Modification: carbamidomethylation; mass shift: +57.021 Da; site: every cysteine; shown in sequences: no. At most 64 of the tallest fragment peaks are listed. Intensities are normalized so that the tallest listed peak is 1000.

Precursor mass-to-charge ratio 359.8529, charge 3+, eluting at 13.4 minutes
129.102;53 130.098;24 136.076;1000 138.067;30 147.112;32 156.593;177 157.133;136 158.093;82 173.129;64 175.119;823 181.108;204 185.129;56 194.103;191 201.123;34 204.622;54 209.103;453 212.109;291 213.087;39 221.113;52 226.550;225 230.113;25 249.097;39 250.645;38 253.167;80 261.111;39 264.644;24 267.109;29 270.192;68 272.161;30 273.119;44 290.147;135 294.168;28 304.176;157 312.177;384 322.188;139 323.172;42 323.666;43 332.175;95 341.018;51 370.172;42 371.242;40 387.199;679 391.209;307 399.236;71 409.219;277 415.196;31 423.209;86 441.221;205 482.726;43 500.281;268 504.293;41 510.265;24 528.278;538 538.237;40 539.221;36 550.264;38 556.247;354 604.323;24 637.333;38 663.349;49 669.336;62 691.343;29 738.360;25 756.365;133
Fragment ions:
mz,ion
156.59,y2 2+
157.13,int(AL-CO)
158.09,y1-NH3
173.13,int(LS-CO)
175.12,y1
181.11,a2
185.13,int(AL)
201.12,int(LS)
209.10,b2
212.11,y3-H2O 2+
221.11,y3 2+
249.10,int(EH-H2O)
267.11,int(EH)
272.16,int(ALS)
294.17,y2-H2O
304.18,b3-H2O
312.18,y2
322.19,b3
370.17,y6-NH3 2+
391.21,b4-H2O
409.22,b4
423.21,y3-H2O
441.22,y3
504.29,b5-H2O
538.24,y4-H2O
539.22,y4-NH3
556.25,y4
637.33,b6
669.34,y5
738.36,y6-H2O
756.37,y6
Interpretation: HALSLDEHR
Chance of being right: 0.99
Other possibilities: none found
Theoretical neutral mass: 1076.5363 Da; Precursor error: +0.5 ppm; Matched intensity: 54%; Backbone bonds with an ion: 7 of 8; Observed mass: 1076.537 Da

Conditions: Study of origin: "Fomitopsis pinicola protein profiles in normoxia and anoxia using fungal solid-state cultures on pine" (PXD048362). Sample: Fomitopsis pinicola. Enzyme used for proteolysis: trypsin. What were the spectra measured on? Orbitrap Exploris 480.